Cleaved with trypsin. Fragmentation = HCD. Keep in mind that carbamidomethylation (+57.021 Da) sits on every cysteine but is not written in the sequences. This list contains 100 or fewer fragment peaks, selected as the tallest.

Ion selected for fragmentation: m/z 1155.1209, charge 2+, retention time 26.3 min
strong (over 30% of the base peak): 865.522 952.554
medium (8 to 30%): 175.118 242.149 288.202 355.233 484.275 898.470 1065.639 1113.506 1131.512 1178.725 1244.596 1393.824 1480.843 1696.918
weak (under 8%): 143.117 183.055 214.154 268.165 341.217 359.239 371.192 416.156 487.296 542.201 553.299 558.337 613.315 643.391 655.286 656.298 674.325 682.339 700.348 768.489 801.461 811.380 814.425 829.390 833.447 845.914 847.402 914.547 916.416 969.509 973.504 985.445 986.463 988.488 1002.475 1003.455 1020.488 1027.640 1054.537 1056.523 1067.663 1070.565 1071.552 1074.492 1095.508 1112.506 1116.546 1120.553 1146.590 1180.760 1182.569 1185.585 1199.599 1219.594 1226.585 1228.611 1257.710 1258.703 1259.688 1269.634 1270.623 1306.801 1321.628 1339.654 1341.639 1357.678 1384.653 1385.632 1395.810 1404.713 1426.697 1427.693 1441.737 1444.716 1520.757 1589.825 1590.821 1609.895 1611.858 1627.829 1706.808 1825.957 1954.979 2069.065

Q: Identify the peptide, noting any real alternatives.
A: [+42.0106]-KALEESESSQLISPPLAQAIR - 0.99

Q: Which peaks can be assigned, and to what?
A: a1 = 143.117, y1 = 175.118, a2 = 214.154, b2 = 242.149, y2 = 288.202, b3 = 355.233, y3 = 359.239, b4 = 484.275, y4 = 487.296, y5 = 558.337, b5 = 613.315, b6-H2O = 682.339, b6 = 700.348, b7-H2O = 811.380, b7 = 829.390, y8 = 865.522, b8 = 916.416, y9 = 952.554, b9-H2O = 985.445, b9 = 1003.455, y10 = 1065.639, b10-H2O = 1113.506, b10 = 1131.512, y11 = 1178.725, b11-H2O = 1226.585, b11 = 1244.596, b12 = 1357.678, b13-H2O = 1426.697, b13-NH3 = 1427.693, b13 = 1444.716, y14 = 1480.843, y15 = 1609.895, y16 = 1696.918, y17 = 1825.957

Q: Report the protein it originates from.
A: Lamina-associated polypeptide 2, isoform alpha (TMPO, P42166), residues 358 to 378.

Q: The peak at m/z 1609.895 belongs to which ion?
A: At m/z 1609.895: y15, corresponding to the last 15 residues (ESSQLISPPLAQAIR), charge 1+.

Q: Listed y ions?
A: y1, y2, y3, y4, y5, y8, y9, y10, y11, y14, y15, y16 and y17.